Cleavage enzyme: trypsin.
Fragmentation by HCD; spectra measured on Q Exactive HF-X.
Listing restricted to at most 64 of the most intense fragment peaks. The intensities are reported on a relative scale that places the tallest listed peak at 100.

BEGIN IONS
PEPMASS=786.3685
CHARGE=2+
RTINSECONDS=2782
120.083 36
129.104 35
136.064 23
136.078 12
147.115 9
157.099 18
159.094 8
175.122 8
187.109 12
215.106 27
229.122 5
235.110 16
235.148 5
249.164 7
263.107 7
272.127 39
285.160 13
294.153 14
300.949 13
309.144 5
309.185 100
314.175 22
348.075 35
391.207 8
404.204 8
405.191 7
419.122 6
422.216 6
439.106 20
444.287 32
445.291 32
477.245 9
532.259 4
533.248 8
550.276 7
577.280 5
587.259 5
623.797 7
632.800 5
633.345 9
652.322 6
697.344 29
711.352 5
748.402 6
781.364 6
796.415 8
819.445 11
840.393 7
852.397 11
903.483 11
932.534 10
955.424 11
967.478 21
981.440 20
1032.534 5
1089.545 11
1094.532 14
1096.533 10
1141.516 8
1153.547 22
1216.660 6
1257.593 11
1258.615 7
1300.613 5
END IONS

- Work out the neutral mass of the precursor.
  Subtract 1.00728 from the m/z and multiply the result by 2: 1570.722 Da.

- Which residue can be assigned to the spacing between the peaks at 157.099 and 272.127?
  Difference 115.028, in line with aspartate (D) (residue mass 115.027).

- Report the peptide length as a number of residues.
  A total of 14 residues.

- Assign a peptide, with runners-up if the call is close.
    GVDFGEGNVFQQM[Oxidation]K (good, 90%)

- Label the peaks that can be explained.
  120.083 imm(F), 129.104 a2, 147.115 y1, 157.099 b2, 272.127 b3, 294.153 y2, 404.204 y3-H2O, 405.191 y3-NH3, 422.216 y3, 532.259 y4-H2O, 533.248 y4-NH3, 550.276 y4, 577.280 y10^2+, 587.259 b6-H2O, 633.345 y5-CH4SO, 697.344 y5, 796.415 y6, 903.483 y8-CH4SO, 967.478 y8, 1089.545 y10-CH4SO, 1096.533 y9, 1153.547 y10, 1300.613 y11